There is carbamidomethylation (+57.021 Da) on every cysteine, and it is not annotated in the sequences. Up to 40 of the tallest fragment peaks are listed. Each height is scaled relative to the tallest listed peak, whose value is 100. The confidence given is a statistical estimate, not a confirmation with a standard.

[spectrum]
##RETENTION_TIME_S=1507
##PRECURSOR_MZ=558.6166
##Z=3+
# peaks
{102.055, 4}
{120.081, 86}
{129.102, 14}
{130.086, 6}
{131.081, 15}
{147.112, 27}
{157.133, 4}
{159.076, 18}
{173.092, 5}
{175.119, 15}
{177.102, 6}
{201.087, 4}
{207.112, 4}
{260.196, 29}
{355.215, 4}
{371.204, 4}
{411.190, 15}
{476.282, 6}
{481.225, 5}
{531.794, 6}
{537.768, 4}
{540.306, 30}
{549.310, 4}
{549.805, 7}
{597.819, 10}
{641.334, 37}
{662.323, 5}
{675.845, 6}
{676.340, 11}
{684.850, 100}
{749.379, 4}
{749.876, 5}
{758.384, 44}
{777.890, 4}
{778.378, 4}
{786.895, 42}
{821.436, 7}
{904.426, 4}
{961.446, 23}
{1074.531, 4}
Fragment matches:
ion	m/z
y1	175.119
y5 2+	355.215
y7 2+	476.282
y8 2+	540.306
y9 2+	597.819
y10 2+	641.334
y11 2+	684.850
y12 2+	758.384
y13 2+	786.895
b2	159.076
y6-NH3	821.436
y8-NH3 2+	531.794
y11-H2O 2+	675.845
y11-NH3 2+	676.340
y12-H2O 2+	749.379
y12-NH3 2+	749.876
y13-H2O 2+	777.890
y13-NH3 2+	778.378
a2	131.081
E immonium	102.055
F immonium	120.081
Proposed peptide: TGFSSDQIEQLHRR (confident, 99%)
Calculated monoisotopic mass: 1672.8281 Da
Precursor mass error: -0.1 ppm
From protein: Calcineurin B homologous protein 3 (TESC, Q96BS2)

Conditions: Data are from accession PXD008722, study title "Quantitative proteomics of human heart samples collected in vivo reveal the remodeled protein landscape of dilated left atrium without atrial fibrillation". The sample was obtained from Homo sapiens. Experimental condition: material: right atrium biopsy; clinical group: mitral valve regurgitation; fraction: 12. Peptides were produced with trypsin as the protease. MS2 spectra: HCD, acquired on Q Exactive.